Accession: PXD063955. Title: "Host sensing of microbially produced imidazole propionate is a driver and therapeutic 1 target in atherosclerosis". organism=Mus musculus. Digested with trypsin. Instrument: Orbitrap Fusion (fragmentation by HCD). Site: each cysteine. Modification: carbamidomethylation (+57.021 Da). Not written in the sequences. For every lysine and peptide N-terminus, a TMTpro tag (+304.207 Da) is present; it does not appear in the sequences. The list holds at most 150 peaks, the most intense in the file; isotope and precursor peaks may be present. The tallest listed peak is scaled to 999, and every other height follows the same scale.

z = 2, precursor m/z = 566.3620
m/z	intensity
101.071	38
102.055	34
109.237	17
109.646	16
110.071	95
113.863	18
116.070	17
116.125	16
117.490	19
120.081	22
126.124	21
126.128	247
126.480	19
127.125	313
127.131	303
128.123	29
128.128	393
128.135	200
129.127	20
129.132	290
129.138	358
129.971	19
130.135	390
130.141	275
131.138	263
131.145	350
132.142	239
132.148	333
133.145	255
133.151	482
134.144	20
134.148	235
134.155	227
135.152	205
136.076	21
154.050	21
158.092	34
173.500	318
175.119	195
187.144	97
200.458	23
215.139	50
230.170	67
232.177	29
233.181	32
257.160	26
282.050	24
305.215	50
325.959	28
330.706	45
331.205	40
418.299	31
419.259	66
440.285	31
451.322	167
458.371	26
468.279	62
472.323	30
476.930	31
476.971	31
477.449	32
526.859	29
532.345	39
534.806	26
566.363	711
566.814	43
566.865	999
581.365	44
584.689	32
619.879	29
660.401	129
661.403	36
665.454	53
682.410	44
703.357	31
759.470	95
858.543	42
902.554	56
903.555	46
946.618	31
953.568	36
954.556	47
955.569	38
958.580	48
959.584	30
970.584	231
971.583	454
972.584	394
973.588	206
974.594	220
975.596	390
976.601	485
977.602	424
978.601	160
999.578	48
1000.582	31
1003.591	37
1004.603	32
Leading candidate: NIQVVVR (prob. 90%)
Mods: only the fixed ones; Error: -0.2 ppm; Matched intensity: 60%; Organism: Mus musculus; Order not shown by the fragments: none
Fragment annotation: 101.07 immonium Q, 126.12 tag reporter, 126.13 tag reporter, 127.13 tag reporter, 127.13 tag reporter, 128.12 tag reporter, 128.13 tag reporter, 128.14 tag reporter, 129.13 tag reporter, 129.13 tag reporter, 129.14 tag reporter, 130.14 tag reporter, 130.14 tag reporter, 131.14 tag reporter, 131.15 tag reporter, 132.14 tag reporter, 132.15 tag reporter, 133.15 tag reporter, 133.15 tag reporter, 134.14 tag reporter, 134.15 tag reporter, 134.16 tag reporter, 135.15 tag reporter, 158.09 y1-NH3, 175.12 y1, 257.16 y2-NH3, 305.22 whole tag, 419.26 b1, 472.32 y4, 532.35 b2, 566.36 precursor 2+, 566.87 precursor 2+ M+1, 660.40 b3, 661.40 b3 M+1, 759.47 b4, 858.54 b5